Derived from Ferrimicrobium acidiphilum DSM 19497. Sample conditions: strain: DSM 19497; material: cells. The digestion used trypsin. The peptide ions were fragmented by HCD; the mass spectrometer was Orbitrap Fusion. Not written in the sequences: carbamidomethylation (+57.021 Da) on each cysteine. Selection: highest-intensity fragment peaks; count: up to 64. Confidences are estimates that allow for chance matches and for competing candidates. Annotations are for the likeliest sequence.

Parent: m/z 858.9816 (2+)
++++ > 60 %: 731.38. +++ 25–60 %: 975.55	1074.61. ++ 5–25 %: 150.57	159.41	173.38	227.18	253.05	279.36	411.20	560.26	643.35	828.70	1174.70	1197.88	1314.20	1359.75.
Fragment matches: 975.55 [y10+], 1074.61 [y11+ +V], 1359.75 [y14+ +GEV], 227.18 [b2+ +LI], 643.35 [b6+]
Candidate peptides: {"LIMGEVVSASGVVTQVK": 0.90}
Theoretical neutral mass: 1715.9492 Da | Error: -0.3 ppm | Bond coverage: 4 of 16 | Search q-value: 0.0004 | Protein: Alanine--tRNA ligase (alaS, A0A0D8FXD1) | Species: Ferrimicrobium acidiphilum | Precursor neutral mass: 1715.949 Da | Order not shown by the fragments: G4-V6, S8-K17